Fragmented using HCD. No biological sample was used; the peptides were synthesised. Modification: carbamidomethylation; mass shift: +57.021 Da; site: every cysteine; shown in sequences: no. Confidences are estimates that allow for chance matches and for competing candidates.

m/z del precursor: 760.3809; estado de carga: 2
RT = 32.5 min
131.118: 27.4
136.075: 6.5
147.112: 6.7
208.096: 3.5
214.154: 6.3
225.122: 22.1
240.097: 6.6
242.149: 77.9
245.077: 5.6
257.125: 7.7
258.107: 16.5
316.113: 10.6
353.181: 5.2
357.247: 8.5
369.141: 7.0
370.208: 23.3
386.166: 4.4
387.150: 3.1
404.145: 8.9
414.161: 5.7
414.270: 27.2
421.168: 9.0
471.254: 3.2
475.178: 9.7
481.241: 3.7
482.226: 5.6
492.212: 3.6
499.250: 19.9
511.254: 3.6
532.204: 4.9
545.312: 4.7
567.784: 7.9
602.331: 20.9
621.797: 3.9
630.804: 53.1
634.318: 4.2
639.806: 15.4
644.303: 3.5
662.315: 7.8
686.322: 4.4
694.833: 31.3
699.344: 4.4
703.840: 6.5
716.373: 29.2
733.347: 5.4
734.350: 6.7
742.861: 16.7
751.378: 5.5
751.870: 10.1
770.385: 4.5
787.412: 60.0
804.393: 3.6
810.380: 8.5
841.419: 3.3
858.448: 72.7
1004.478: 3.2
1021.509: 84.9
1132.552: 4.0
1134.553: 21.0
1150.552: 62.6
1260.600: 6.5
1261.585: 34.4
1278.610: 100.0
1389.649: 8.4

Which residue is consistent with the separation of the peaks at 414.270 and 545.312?
The match is methionine (M): gap 131.042, residue mass 131.040.

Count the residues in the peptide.
It has 14 residues.

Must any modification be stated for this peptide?
No, there is none to report.

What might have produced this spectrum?
LQQEYAANGMGPLK
ID confidence: near certain, 99%

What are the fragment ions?
y1+ 147.112; y3+ 357.247; y4+ 414.270; y5+ 545.312; y6+ 602.331; y7+ 716.373; y8+ 787.412; y9+ 858.448; y10+ 1021.509; y10++ 511.254; y11+ 1150.552; y12+ 1278.610; y12++ 639.806; y13++ 703.840; b2+ 242.149; b3+ 370.208; b4+ 499.250; b5+ 662.315; b6+ 733.347; b7+ 804.393; y7-NH3+ 699.344; y8-NH3+ 770.385; y9-NH3+ 841.419; y10-NH3+ 1004.478; y11-H2O+ 1132.552; y12-H2O+ 1260.600; y12-NH3+ 1261.585; y12-H2O++ 630.804; y13-NH3+ 1389.649; y13-H2O++ 694.833; b2-NH3+ 225.122; b3-NH3+ 353.181; b4-H2O+ 481.241; b4-NH3+ 482.226; b5-H2O+ 644.303; a2+ 214.154; a4+ 471.254; a5+ 634.318; prec-H2O++ 751.378; prec-NH3++ 751.870; internal-QE-H2O 240.097; internal-QQ 257.125; internal-QE 258.107; internal-QQE 386.166; internal-QEY 421.168; immonium Y 136.075
Likely interfering peptide: DEAAPLNPGMYSQK, charge 2, m/z 760.85; its peaks: b2+ 245.077; b3+ 316.113; b4+ 387.150; y7+ 810.380; y10+ 1134.553